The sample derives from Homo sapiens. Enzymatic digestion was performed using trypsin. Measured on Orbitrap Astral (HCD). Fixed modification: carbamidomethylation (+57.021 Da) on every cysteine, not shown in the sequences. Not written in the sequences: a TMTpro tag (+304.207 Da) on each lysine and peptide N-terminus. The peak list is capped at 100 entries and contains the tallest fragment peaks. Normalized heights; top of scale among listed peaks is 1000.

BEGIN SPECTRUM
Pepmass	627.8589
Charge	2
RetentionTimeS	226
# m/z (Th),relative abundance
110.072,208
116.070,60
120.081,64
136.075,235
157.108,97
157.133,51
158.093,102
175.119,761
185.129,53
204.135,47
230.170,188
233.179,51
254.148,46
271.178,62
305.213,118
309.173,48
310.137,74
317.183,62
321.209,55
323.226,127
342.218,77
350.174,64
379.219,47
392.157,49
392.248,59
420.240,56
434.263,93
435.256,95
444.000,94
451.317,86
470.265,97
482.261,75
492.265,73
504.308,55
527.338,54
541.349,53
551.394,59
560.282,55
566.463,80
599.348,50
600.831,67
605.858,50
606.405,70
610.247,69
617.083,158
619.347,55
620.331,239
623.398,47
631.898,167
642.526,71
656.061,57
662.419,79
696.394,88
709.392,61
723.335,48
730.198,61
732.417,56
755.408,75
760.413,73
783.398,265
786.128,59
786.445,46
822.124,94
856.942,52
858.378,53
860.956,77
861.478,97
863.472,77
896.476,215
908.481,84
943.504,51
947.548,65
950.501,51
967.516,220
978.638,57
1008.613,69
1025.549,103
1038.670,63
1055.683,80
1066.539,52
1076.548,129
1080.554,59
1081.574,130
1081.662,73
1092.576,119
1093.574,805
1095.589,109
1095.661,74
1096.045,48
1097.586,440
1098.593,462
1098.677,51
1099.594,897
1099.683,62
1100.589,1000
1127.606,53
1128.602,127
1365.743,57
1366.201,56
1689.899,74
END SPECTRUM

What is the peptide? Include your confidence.
SNNYLALR
Match confidence: 0.98

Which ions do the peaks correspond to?
136.075 = imm Y, 157.108 = y1-H2O, 158.093 = y1-NH3, 175.119 = y1, 271.178 = y2-NH3, 305.213 = tag ion, 392.157 = int NNY, 392.248 = b1, 619.347 = p-NH3 2+, 620.331 = b3, 783.398 = b4, 863.472 = y7, 896.476 = b5, 967.516 = b6

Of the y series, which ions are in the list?
y1 and y7.

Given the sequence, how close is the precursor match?
Calculated m/z: 627.8599; error: -1.6 ppm.